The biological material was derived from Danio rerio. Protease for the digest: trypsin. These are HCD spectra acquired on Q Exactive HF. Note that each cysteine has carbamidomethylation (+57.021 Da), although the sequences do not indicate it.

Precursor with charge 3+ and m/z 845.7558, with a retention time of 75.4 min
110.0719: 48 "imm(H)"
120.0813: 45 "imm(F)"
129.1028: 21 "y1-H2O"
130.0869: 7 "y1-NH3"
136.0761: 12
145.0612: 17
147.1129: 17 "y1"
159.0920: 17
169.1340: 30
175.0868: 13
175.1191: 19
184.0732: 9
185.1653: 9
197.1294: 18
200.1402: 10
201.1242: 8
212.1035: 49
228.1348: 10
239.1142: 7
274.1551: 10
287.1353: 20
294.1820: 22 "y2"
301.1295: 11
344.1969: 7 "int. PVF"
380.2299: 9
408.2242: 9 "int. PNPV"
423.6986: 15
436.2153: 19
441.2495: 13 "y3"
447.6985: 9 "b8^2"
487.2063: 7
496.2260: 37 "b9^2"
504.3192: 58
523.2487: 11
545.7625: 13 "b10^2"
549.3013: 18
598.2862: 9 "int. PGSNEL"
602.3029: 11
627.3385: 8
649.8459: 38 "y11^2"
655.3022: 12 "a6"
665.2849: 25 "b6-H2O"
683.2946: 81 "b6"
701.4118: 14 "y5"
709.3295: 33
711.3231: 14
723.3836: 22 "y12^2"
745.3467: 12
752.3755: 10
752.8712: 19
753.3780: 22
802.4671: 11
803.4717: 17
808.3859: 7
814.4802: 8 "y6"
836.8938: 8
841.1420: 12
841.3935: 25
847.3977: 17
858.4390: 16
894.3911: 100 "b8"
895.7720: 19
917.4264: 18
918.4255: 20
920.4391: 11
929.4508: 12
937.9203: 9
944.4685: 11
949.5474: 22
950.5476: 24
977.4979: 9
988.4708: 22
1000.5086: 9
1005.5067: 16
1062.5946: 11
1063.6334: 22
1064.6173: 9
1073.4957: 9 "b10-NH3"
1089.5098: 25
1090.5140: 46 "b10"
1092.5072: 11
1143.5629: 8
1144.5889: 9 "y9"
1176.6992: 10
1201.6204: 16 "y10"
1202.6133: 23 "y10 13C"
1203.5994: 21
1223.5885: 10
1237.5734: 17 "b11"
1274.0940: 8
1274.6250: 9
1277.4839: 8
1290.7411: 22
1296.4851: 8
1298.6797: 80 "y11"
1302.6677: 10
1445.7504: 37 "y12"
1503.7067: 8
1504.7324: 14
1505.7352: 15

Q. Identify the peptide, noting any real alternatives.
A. {"HCGNTLPNPVFPGSNELFIFFK": 0.99}